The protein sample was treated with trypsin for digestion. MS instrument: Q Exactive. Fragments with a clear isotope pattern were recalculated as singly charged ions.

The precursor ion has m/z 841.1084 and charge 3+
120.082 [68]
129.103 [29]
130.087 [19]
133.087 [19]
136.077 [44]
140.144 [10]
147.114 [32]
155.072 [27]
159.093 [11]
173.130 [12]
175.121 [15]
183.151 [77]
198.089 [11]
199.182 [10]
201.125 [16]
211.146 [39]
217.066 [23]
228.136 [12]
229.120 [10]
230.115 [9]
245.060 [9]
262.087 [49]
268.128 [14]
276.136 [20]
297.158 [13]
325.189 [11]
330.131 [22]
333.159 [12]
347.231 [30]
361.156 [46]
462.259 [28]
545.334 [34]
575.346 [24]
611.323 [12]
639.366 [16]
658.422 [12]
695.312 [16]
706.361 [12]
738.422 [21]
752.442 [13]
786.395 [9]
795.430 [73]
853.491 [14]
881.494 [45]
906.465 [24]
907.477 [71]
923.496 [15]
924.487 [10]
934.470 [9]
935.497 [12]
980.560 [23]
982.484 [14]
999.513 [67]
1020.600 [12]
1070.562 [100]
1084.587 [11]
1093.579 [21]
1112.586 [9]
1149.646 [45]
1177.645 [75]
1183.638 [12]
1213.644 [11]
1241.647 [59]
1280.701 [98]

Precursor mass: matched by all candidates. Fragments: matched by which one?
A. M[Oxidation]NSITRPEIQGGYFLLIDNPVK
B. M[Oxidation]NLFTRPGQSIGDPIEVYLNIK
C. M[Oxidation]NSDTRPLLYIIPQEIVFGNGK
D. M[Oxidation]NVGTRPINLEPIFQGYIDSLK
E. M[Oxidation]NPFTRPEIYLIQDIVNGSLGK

(D)
Matched fragment ions of the b and y series: 2 for A, 2 for B, 3 for C, 14 for D and 3 for E.

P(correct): 99%
Peak annotations:
y(1) 147.114
y(3) 347.231
y(4) 462.259
y(5) 575.346
y(7) 795.430
y(8) 923.496
y(9) 1070.562
y(10) 1183.638
y(11) 1280.701
b(2) 262.087
b(3) 361.156
b(9) 999.513
b(10) 1112.586
b(11) 1241.647
y(1)-18 129.103
y(1)-17 130.087
y(8)-17 906.465
b(2)-64 198.089
b(2)-17 245.060
b(3)-64 297.158
b(9)-17 982.484
b(11)-64 1177.645
a(3) 333.159
a(11) 1213.644
internal SL-28 173.130
internal PI-28 183.151
internal SL 201.125
internal PI 211.146
internal IN 228.136
internal ID 229.120
internal FQ 276.136
internal PIN 325.189
internal PIFQGY 706.361
imm(F) 120.082
imm(Y) 136.077